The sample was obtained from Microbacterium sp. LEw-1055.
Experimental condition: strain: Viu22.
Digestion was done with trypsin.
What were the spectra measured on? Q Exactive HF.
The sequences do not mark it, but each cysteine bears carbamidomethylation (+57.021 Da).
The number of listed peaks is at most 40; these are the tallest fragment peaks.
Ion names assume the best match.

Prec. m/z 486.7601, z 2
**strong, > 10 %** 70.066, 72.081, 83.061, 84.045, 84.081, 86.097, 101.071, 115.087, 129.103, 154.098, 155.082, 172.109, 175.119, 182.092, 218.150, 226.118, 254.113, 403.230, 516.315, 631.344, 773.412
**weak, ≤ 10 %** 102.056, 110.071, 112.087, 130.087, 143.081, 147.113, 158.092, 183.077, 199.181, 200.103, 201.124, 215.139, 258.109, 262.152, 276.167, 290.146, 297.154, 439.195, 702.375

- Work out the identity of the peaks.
  84.05: imm. Q-NH3
86.10: imm. L/I
101.07: a_1
112.09: imm. R-NH3
115.09: AA-CO internal
143.08: AA internal
158.09: y_1-NH3
172.11: a_2
175.12: y_1
182.09: b_2-H2O
183.08: b_2-NH3
200.10: b_2
254.11: b_3-NH3
258.11: AAD internal
290.15: y_2
403.23: y_3
439.20: b_5-H2O
516.32: y_4
631.34: y_5
702.38: y_6
773.41: y_7

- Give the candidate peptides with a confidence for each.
  QAAADLIDR, 0.99

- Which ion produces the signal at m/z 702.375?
  The peak at m/z 702.375 comes from y_6, that is, the last 6 residues (ADLIDR), charge 1+.

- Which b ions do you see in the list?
  b2.

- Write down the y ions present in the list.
  y1, y2, y3, y4, y5, y6 and y7.